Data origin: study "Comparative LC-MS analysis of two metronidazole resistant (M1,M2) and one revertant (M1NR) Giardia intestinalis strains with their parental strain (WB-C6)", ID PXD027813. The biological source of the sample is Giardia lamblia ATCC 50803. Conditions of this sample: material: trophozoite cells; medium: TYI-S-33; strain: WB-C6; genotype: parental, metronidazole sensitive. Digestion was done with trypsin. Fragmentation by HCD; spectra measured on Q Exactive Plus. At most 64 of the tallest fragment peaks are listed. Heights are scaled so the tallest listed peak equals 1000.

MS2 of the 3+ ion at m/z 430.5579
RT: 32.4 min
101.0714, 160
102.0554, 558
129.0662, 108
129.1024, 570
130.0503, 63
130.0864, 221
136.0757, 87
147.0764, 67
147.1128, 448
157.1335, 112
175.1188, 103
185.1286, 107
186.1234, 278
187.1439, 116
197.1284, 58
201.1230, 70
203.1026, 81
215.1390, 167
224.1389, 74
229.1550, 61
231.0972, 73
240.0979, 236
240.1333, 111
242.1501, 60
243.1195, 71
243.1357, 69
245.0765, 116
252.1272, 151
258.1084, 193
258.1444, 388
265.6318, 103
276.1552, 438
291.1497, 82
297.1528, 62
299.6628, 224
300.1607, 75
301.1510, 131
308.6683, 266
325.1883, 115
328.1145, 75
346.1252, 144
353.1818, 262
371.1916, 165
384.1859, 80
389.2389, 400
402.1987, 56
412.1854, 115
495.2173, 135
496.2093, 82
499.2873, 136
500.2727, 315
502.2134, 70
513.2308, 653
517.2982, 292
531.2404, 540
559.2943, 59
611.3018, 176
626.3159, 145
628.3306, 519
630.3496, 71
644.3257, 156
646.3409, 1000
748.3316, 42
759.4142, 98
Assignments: 646.3409 -> y5 | 513.2308 -> b5-H2O | 129.1024 -> y1-H2O | 102.0554 -> immonium E | 531.2404 -> b5 | 628.3306 -> y5-H2O | 147.1128 -> y1 | 276.1552 -> y2 | 389.2389 -> y3 | 258.1444 -> y2-H2O | 500.2727 -> y4-NH3 | 517.2982 -> y4 | 186.1234 -> b2 | 353.1818 -> internal IEQ-H2O | 240.0979 -> internal EQ-H2O | 130.0864 -> y1-NH3 | 258.1084 -> internal EQ | 215.1390 -> internal TI | 371.1916 -> internal IEQ | 101.0714 -> immonium Q | 644.3257 -> b6 | 626.3159 -> b6-H2O | 346.1252 -> internal DET | 499.2873 -> y4-H2O | 301.1510 -> b3 | 187.1439 -> internal TI-CO | 245.0765 -> internal DE | 412.1854 -> b4-H2O | 203.1026 -> internal ET-CO | 328.1145 -> internal DET-H2O | 231.0972 -> internal ET | 243.1357 -> internal IE | 242.1501 -> internal QL | 197.1284 -> internal TI-H2O
Rank 1: GKDETIEQLEK, probability 0.99
Modifications: none; Elemental formula: C54H92N14O22; Monoisotopic mass: 1288.6511 Da; Bond coverage: 8 of 10; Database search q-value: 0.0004; Neutral mass: 1288.652 Da